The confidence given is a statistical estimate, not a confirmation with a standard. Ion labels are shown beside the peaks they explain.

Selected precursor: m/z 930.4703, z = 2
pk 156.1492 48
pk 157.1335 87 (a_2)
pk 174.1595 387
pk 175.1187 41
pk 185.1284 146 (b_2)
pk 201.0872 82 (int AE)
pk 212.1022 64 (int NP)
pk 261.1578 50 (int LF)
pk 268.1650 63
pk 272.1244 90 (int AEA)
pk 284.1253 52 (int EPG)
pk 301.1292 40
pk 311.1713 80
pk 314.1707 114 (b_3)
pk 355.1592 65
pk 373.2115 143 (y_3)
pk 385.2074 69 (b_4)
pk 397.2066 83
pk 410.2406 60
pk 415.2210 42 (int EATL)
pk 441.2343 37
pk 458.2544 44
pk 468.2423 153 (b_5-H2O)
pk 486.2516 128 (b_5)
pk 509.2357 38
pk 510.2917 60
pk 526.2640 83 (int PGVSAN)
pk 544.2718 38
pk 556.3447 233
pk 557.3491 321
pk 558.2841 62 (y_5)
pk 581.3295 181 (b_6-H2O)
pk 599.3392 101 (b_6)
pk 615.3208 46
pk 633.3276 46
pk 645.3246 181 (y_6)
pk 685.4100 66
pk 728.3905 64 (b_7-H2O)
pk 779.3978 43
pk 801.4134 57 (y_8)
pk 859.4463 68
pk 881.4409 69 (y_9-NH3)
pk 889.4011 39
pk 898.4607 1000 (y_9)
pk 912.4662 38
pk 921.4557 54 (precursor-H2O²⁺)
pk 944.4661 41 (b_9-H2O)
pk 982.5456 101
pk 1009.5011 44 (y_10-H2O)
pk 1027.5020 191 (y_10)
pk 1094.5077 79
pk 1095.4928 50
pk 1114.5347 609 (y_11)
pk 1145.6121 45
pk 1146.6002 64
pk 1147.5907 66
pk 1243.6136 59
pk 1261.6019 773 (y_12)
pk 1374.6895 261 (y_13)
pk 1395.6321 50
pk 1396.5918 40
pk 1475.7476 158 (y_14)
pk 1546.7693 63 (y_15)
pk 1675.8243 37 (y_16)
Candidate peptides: {"LAEATLFSEPGVSANPEK": "firm, 99%"}
Modified residues: none; Matched intensity: 67%; Bond coverage: 12 of 17; Residues the ladder does not order: L1-A2, G11-V12, A14-N15, P16-K18

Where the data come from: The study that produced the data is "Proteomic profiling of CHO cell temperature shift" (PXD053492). Species of origin: Cricetulus griseus. The sample: strain: CHO-K1 (monoclonal antibody producing); material: cells; medium: SFM-II; treatment: 37 °C (no shift). Enzyme used for proteolysis: trypsin. Fragmentation: HCD; instrument: Orbitrap Eclipse.